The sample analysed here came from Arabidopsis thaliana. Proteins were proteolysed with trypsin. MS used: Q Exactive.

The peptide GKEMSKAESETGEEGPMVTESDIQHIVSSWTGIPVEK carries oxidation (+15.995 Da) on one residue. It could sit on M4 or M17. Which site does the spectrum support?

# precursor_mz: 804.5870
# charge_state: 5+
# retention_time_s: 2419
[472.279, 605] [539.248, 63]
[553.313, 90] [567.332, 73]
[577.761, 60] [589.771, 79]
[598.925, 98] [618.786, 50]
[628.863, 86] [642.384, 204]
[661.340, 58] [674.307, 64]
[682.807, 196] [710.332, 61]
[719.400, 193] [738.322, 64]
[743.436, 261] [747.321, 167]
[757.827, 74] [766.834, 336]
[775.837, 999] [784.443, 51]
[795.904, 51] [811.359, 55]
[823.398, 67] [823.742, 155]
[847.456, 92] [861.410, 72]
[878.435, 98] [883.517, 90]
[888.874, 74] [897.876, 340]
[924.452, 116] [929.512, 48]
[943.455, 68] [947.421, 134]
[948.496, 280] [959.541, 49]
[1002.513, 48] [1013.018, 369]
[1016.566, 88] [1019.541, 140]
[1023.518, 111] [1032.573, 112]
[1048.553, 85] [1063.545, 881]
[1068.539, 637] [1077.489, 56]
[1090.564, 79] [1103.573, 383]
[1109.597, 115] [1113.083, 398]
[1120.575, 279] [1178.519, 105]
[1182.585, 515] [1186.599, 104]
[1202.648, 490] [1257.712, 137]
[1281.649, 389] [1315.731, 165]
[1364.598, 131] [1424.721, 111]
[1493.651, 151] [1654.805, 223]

The modification must be on M17, not on M4, to fit b13 2+ at 682.807, b14 2+ at 747.321 and b15 2+ at 775.837. Result: site M17, GKEMSKAESETGEEGPM[Oxidation]VTESDIQHIVSSWTGIPVEK.

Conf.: 0.99
Explained peaks: y4 at 472.28, y6 at 642.38, y7 at 743.44, y8 at 929.51, y10 at 1103.57, y11 at 1202.65, y12 at 1315.73, y15 2+ at 847.46, y17 2+ at 948.50, y18 2+ at 1013.02, y19 2+ at 1063.55, y20 2+ at 1113.08, y21 2+ at 1186.60, y22 3+ at 823.74, b6 at 661.34, b8 at 861.41, b10 at 1077.49, b10 2+ at 539.25, b11 at 1178.52, b11 2+ at 589.77, b13 at 1364.60, b13 2+ at 682.81, b14 at 1493.65, b14 2+ at 747.32, b15 2+ at 775.84, b17 2+ at 897.88, b17 3+ at 598.93, b18 2+ at 947.42, b14-H2O 2+ at 738.32, b15-H2O 2+ at 766.83, b17-H2O 2+ at 888.87